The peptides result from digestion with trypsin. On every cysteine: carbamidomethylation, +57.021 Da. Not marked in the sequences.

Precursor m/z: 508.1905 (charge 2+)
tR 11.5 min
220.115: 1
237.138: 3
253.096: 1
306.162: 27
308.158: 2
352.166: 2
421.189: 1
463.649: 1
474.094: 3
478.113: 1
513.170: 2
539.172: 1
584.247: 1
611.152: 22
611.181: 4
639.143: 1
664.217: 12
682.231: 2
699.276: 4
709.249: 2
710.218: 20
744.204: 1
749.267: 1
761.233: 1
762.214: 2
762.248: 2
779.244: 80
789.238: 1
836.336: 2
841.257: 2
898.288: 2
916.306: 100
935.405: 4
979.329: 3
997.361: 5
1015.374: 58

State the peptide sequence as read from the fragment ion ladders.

Converting the precursor at m/z 508.1905 (2+) to neutral mass gives 1014.366 Da.

y ladder (C-terminus first), start = water + proton (19.018):
y2 306.162: +287.144 = a gap consistent with M + R, or T + W
y3 421.189: +115.027 = D
y4 664.217: +243.028 = Y(+79.97)
y5 779.244: +115.027 = D
y6 916.306: +137.062 = H
The last y ion falls 99.07 short of MH+, which corresponds to V

b-ion series, N-terminus onward, starting at 1.007 (a proton):
b2 237.138: +236.131 = a gap consistent with H + V
b3 352.166: +115.028 = D
b? 710.218: +358.052 = residues not identified by this step
b? 841.257: +131.039 = M
MH+ less water exceeds the last b ion by 156.11, corresponding to R

VHDY[Phospho]DMR is the matched peptide, and its calculated mass is 1014.363 Da.

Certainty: 99%
Ions assigned: 306.162 is y2 +MR; 421.189 is y3 +D; 664.217 is y4 +Y[Phospho]; 779.244 is y5 +D; 916.306 is y6 +H; 237.138 is b2 +VH; 352.166 is b3 +D; 710.218 is b5 +Y[Phospho]D; 841.257 is b6 +M; 761.233 is y5-H2O; 762.214 is y5-NH3; 898.288 is y6-H2O; 682.231 is a5; 1015.374 is prec; 253.096 is int HD; 474.094 is int DY[Phospho]D; 611.152 is int HDY[Phospho]D